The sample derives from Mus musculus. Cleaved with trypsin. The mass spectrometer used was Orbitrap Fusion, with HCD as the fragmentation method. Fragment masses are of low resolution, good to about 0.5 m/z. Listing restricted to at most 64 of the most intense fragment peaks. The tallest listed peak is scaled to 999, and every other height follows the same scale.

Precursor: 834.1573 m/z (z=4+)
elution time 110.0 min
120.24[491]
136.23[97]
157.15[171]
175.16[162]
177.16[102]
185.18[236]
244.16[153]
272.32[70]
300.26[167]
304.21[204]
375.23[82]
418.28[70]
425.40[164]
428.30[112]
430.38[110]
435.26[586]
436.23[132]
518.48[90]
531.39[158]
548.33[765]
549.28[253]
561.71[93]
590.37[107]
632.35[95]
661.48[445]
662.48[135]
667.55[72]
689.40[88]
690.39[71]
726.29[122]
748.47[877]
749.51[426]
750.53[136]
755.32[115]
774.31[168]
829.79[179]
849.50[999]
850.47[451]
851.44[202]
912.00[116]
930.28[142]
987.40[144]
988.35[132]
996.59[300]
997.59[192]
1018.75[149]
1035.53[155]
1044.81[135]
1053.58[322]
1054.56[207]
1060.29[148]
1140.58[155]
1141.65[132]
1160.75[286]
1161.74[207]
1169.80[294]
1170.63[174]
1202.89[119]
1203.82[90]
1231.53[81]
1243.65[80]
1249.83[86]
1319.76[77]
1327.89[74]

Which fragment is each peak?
[(120.24, "imm(F)"), (157.15, "a2 or y1-H2O"), (175.16, "y1"), (185.18, "b2"), (272.32, "a3"), (300.26, "b3"), (304.21, "y2"), (418.28, "y3-NH3"), (425.40, "y7(2+)"), (428.30, "b4"), (435.26, "y3"), (436.23, "y3 13C"), (531.39, "b5 or y4-NH3"), (548.33, "y4"), (549.28, "y4 13C"), (632.35, "b6"), (661.48, "y5"), (662.48, "y5 13C"), (689.40, "b7"), (748.47, "y6"), (749.51, "y6 13C"), (829.79, "p-H2O(4+)"), (849.50, "y7"), (850.47, "y7 13C"), (912.00, "y18-H2O(2+)"), (987.40, "b10"), (996.59, "y8"), (997.59, "y8 13C"), (1018.75, "b20(2+)"), (1053.58, "y9"), (1054.56, "y9 13C"), (1060.29, "b21-H2O(2+)"), (1140.58, "y10"), (1141.65, "y10 13C"), (1160.75, "b24-H2O(2+)"), (1169.80, "b24(2+)"), (1202.89, "y23(2+)")]

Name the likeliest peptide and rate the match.
LADQCTGLQGFLVFHSFGGGTGSGFTSLLMER (0.99)